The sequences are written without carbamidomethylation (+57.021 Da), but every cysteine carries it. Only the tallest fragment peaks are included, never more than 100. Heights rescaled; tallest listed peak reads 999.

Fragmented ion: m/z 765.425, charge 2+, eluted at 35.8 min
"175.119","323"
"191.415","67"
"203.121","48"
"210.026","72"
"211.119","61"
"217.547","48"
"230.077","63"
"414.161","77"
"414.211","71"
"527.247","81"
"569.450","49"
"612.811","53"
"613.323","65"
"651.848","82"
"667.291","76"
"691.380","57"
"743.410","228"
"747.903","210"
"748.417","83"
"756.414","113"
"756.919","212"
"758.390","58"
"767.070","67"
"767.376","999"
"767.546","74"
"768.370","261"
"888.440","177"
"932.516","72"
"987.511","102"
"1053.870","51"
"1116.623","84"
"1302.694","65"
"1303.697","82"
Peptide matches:
1. ARGEIAAGIGSGTTIR	highly likely
Theoretical neutral mass: 1528.8322 Da; Explained intensity: 32%; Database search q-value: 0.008; Protein: Glucose-1-phosphate adenylyltransferase (glgC, P52415); Protein positions: 371-386; Observed mass: 1528.835 Da; Residues whose order the peaks leave open: A1-R2, G3-E4, I5-A6, A7-I9, G10-I15
Ions assigned: 175.119 y1, 691.380 y7, 932.516 y10, 1116.623 y12, 1302.694 y14, 651.848 y14++, 414.211 b4, 211.119 b2-NH3, 612.811 b14-H2O++, 613.323 b14-NH3++, 756.414 parent-H2O++, 756.919 parent-NH3++, 1303.697 y14 13C

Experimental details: Sample: Synechocystis sp. PCC 6803 substr. GT-S. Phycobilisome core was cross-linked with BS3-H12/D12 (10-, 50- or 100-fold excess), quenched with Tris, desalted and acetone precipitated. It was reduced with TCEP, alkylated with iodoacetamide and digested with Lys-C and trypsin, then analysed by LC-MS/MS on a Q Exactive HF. Experimental condition: treatment: BS3 chemical cross-linking. The digestion used trypsin. Spectra were acquired on Q Exactive HF.